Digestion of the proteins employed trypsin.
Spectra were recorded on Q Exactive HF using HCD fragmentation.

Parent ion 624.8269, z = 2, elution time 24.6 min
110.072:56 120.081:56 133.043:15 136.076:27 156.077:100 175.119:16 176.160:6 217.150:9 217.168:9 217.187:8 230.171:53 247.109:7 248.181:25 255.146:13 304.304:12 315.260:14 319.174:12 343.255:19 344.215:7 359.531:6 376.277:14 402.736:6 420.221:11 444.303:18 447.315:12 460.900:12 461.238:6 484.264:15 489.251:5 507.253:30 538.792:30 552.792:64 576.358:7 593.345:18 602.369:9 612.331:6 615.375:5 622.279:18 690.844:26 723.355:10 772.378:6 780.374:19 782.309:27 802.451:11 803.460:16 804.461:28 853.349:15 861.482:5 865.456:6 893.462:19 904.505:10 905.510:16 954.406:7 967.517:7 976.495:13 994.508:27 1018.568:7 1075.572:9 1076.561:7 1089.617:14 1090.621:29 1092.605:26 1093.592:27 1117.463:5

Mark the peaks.
156.077: y1 | 255.146: y2 | 344.215: b1 | 723.355: b4 | 780.374: b5 | 893.462: b6 | 994.508: b7 | 319.174: y6-H2O++ | 976.495: b7-H2O | 1075.572: b8-H2O | 1076.561: b8-NH3 | 110.072: immonium H | 136.076: immonium Y | 230.171: intact tag

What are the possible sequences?
#1 (tmt)-NYSEGLTVH, secure, 99%

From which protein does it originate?
Protein transport protein Sec31A (Sec31a, Q9Z2Q1), residues 1210 to 1218.